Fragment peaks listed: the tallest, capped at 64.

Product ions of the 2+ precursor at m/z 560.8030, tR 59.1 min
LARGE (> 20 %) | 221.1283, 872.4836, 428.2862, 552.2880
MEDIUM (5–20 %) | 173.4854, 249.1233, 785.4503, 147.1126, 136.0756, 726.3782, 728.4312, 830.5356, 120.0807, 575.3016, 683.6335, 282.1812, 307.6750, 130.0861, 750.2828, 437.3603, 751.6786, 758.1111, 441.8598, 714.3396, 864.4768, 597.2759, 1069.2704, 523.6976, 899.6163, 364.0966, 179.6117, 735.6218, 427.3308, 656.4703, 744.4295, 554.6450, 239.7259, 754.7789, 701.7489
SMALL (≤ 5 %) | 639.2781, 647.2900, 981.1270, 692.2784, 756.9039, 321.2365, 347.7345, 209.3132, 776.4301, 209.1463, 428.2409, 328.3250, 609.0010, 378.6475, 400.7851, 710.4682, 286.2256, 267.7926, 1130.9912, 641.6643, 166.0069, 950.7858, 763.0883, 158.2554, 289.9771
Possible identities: {"TFSGSNVPALK": "very high, 99%"}
Modified residues: none | Chemical formula: C50H81N13O16 | Theoretical neutral mass: 1119.5924 Da | Precursor mass error: -0.9 ppm | Explained intensity: 50% | Bonds covered: 5 of 10 | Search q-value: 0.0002 | Taxon: Chlamydomonas reinhardtii | Residues whose order the peaks leave open: T1-F2, S5-V7, P8-L10
Matched peaks: 120.0807 [immonium F]; 130.0861 [y1-NH3]; 147.1126 [y1]; 221.1283 [a2]; 249.1233 [b2]; 282.1812 [int. PAL]; 428.2862 [y4]; 552.2880 [p-NH3++]; 728.4312 [y7]; 785.4503 [y8]; 872.4836 [y9]

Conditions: Organism(s): Chlamydomonas reinhardtii. The sample: material: soluble secretome of mating gametes; extract: SDS-PAGE gel slice, tryptic digest. For digestion, trypsin was used. Data acquired on Orbitrap Fusion.